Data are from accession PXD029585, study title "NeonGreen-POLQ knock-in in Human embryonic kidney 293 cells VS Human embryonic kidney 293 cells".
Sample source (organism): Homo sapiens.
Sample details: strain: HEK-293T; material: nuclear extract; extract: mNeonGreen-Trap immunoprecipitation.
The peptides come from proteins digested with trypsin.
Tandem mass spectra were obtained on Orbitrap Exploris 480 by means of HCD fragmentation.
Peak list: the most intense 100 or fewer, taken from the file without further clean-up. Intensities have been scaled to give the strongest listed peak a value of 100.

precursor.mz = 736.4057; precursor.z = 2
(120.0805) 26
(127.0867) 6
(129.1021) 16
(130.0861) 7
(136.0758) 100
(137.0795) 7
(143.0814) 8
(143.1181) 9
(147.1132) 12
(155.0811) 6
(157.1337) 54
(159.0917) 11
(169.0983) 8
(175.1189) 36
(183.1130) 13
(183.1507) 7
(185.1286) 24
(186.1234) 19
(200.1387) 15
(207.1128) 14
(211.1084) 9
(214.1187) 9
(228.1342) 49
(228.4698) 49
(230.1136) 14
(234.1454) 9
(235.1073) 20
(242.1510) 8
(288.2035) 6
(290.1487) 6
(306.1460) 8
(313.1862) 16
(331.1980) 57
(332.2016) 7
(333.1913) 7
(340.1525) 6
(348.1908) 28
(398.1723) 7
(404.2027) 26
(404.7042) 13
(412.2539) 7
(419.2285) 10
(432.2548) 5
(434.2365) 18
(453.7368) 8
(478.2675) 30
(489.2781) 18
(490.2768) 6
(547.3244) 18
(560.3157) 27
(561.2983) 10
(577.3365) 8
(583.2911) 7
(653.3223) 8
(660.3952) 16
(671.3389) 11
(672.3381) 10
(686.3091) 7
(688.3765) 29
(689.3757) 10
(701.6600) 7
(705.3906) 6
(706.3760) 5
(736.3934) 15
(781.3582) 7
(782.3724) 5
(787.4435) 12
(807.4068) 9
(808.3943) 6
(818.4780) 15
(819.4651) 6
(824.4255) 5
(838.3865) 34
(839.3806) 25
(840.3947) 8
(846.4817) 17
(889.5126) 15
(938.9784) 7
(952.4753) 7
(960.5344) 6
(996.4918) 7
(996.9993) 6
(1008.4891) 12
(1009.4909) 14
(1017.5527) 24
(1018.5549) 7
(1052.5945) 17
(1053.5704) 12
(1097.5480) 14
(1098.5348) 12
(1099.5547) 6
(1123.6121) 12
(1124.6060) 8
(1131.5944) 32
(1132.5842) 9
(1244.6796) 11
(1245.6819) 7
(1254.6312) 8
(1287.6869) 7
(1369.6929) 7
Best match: LNLNGNWLLTASR
Assignment confidence: 0.99
PTMs: none
Formula: C65H106N20O19
Calculated monoisotopic mass: 1470.7943 Da
Precursor mass error: +1.7 ppm
Share of listed intensity explained: 20%
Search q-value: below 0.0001
Stretches of unproven order: L1-N2, A11-S12
Ion assignments: 175.1189: y1 +R, 333.1913: y3 +AS, 434.2365: y4 +T, 547.3244: y5 +L, 660.3952: y6 +L, 846.4817: y7 +W, 960.5344: y8 +N, 1017.5527: y9 +G, 1131.5944: y10 +N, 1244.6796: y11 +L, 228.1342: b2 +LN, 671.3389: y12-NH3²⁺, 211.1084: b2-NH3, 200.1387: a2, 159.0917: imm W, 1018.5549: y9 M+1, 1245.6819: y11 M+1
Probable second peptide in the scan: AIYAYALQVFPSK (2+), giving 147.1132: y1, 185.1286: b2, 234.1454: y2, 331.1980: y3, 348.1908: b3, 419.2285: b4, 478.2675: y4, 577.3365: y5, 705.3906: y6, 818.4780: y7, 889.5126: y8, 1123.6121: y10